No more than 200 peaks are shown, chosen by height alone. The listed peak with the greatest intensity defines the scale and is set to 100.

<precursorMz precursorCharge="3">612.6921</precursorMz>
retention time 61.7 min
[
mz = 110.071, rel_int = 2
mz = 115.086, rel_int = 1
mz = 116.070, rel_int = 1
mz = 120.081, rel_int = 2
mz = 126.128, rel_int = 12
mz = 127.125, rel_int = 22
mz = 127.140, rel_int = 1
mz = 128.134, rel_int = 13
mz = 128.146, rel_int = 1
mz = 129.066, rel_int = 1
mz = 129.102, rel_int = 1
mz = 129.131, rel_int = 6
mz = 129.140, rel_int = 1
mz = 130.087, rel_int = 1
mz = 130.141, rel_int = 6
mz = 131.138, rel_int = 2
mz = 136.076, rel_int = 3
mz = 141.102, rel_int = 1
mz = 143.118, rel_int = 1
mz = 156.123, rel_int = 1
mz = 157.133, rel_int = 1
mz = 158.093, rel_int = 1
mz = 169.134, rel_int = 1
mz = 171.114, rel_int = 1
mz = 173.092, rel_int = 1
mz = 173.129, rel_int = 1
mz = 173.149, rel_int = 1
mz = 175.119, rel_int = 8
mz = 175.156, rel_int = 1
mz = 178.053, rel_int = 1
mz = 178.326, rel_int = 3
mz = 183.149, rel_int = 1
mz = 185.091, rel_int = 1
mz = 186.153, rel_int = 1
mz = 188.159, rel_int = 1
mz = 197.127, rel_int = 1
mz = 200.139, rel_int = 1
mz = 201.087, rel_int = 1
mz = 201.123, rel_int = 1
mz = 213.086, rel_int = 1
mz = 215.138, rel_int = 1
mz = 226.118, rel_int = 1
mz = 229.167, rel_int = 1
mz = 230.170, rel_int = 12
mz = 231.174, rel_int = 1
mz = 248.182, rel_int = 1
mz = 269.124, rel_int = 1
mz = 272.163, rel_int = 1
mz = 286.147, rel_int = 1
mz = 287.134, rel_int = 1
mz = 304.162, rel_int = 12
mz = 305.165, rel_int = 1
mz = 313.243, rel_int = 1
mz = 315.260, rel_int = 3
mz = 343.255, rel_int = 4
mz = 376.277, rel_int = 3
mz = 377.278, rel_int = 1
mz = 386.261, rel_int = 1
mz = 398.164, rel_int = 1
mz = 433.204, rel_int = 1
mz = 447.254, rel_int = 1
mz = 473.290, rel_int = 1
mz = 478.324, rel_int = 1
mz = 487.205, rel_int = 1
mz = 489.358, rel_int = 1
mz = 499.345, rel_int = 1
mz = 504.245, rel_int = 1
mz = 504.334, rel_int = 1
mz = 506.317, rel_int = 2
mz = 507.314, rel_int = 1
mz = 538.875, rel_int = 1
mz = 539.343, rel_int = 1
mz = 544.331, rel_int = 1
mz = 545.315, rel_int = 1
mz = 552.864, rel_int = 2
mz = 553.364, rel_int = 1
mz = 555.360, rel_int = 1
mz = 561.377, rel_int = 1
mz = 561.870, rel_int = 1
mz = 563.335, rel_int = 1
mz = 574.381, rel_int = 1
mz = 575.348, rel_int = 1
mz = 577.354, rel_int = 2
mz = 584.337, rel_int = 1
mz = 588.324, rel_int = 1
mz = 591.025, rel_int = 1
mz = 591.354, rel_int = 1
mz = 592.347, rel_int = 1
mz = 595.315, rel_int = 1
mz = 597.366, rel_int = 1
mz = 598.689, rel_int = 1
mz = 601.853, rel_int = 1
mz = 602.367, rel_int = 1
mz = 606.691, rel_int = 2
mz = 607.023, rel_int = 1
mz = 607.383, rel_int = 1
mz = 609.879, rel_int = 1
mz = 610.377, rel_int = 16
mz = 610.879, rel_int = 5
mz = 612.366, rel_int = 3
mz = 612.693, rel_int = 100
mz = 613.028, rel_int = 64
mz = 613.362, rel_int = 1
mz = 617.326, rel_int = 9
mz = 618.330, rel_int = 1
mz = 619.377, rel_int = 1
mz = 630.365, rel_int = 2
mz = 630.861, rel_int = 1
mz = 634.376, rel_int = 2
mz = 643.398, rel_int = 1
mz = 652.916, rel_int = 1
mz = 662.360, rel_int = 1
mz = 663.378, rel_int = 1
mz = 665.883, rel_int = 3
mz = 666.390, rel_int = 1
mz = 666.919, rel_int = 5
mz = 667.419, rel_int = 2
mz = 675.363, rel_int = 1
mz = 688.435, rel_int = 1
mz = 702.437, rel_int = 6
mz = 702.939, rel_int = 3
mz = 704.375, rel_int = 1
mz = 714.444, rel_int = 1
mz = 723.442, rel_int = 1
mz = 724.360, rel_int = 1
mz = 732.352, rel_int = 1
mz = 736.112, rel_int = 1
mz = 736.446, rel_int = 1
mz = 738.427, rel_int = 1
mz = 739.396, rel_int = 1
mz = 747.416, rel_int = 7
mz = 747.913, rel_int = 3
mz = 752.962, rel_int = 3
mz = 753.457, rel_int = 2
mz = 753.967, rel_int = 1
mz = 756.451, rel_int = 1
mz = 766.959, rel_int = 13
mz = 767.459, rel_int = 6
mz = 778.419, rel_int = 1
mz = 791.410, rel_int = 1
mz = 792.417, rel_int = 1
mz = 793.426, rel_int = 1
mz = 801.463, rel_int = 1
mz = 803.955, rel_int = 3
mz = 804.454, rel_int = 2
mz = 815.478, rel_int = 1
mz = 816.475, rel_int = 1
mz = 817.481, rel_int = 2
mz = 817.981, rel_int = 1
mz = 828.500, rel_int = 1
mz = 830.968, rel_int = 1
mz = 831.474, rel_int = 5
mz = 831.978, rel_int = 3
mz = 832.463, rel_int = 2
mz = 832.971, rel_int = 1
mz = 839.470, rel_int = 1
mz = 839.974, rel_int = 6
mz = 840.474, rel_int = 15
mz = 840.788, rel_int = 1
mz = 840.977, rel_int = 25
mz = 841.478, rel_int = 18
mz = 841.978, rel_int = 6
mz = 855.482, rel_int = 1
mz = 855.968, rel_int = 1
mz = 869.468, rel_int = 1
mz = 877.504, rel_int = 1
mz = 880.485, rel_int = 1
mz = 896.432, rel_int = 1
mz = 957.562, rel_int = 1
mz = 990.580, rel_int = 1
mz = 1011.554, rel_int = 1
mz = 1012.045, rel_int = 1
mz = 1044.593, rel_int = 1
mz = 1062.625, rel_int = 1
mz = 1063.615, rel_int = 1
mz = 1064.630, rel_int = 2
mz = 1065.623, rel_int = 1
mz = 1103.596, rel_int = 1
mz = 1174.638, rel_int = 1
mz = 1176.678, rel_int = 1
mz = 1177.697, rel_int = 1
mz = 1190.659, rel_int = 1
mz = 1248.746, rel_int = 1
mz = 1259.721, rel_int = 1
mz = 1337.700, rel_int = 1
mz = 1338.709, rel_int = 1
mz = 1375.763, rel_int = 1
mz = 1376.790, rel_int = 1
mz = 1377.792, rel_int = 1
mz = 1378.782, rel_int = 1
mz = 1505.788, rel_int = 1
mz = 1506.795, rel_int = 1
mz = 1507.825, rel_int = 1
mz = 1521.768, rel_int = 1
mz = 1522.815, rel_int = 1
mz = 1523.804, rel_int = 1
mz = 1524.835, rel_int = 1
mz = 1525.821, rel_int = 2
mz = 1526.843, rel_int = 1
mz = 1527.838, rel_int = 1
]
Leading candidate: [TMT6plex]-LYAGLK[TMT6plex]DLAEER
Confidence: 99%
Lower-ranked matches: none in contention
Theoretical neutral mass: 1835.0558 Da | Share of listed intensity explained: 69% | Bond coverage: 11 of 11 | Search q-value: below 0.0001 | Protein: Spectrin beta chain, non-erythrocytic 1 (SPTBN1, Q01082) | Species: Homo sapiens
Ion assignments: reporter ion 126.128, reporter ion 127.125, reporter ion 128.134, internal AG 129.066, reporter ion 129.131, reporter ion 129.140, reporter ion 130.141, reporter ion 131.138, imm. Y 136.076, internal GL-CO 143.118, y1-NH3 158.093, internal GL 171.114, internal AE-CO 173.092, y1 175.119, internal AE 201.087, intact tag 230.170, intact tag iso1 231.174, y2-NH3 287.134, y2 304.162, y2 iso1 305.165, a1 315.260, b1 343.255, y3 433.204, internal K[TMT6plex]D 473.290, a2 478.324, y4 504.245, b2 506.317, y7^2 545.315, b6^2 552.864, b6^2 iso1 553.364, b3 577.354, y8^2 601.853, precursor-H2O^3 606.691, precursor-H2O^3 iso1 607.023, b7^2 610.377, b7^2 iso1 610.879, precursor^3 612.693, precursor^3 iso1 613.028, precursor^3 iso2 613.362, y5 617.326, y5 iso1 618.330, y9^2 630.365, y9^2 iso1 630.861, b4 634.376, internal GLK[TMT6plex]D 643.398, y10^2 665.883, y10^2 iso1 666.390, b8^2 666.919, b8^2 iso1 667.419, b9^2 702.437, b9^2 iso1 702.939, y6 732.352, y11^2 747.416, y11^2 iso1 747.913, b10^2 766.959, b10^2 iso1 767.459, b11^2 831.474, b11^2 iso1 831.978, y9 1259.721

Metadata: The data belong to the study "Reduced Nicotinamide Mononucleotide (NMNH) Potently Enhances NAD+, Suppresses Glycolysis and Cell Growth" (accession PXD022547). The sample analysed here came from Homo sapiens. The sample: material: cultured cells. Peptides were produced with trypsin as the protease. Which instrument and fragmentation? Orbitrap Fusion Lumos and HCD.